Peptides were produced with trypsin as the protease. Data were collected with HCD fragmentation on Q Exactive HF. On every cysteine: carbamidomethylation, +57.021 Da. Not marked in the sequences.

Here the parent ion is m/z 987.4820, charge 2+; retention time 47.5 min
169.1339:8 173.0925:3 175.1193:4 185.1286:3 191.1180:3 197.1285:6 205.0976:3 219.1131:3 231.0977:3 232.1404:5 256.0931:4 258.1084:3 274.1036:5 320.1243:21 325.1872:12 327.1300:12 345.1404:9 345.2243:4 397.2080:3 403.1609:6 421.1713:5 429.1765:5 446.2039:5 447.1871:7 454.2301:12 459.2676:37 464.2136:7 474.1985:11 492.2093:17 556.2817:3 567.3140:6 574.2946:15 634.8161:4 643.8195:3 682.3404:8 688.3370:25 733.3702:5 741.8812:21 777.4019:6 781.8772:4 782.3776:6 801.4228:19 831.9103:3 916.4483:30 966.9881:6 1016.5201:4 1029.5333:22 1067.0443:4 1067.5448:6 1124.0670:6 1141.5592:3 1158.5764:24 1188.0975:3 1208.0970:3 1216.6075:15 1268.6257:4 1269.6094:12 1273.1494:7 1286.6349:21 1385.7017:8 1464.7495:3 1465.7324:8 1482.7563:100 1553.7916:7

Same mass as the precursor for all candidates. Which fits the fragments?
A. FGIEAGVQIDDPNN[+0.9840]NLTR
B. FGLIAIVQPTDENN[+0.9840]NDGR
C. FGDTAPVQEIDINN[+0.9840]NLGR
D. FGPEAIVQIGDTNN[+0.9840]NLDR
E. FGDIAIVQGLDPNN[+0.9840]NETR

C, FGDTAPVQEIDINN[+0.9840]NLGR.

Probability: 0.85
Other possibilities: FGDTAPVQEIDINNN[+0.9840]LGR (prob. 0.10)
Interpreted peaks (best match): 1482.7563 (y13); 459.2676 (y4); 916.4483 (y8); 688.3370 (b7); 1158.5764 (y10); 1029.5333 (y9); 741.8812 (y13²⁺); 320.1243 (b3); 1286.6349 (b12); 801.4228 (y7); 492.2093 (b5); 574.2946 (y5); 1269.6094 (b12-NH3); 454.2301 (internal PVQE); 325.1872 (internal PVQ); 474.1985 (b5-H2O); 345.1404 (internal GDTA); 1385.7017 (y12); 1465.7324 (y13-NH3); 169.1339 (internal PV-CO); 682.3404 (internal PVQEID); 1553.7916 (y14); 464.2136 (a5); 777.4019 (y14²⁺); 197.1285 (internal PV); 567.3140 (internal PVQEI); 403.1609 (b4-H2O); 421.1713 (b4); 232.1404 (y2); 733.3702 (y13-NH3²⁺); 274.1036 (internal GDT); 634.8161 (y11-H2O²⁺); 256.0931 (internal GDT-H2O); 175.1193 (y1); 345.2243 (y3); 1268.6257 (b12-H2O); 205.0976 (b2); 173.0925 (internal TA); 1141.5592 (y10-NH3); 258.1084 (internal QE); 1464.7495 (y13-H2O); 643.8195 (y11²⁺)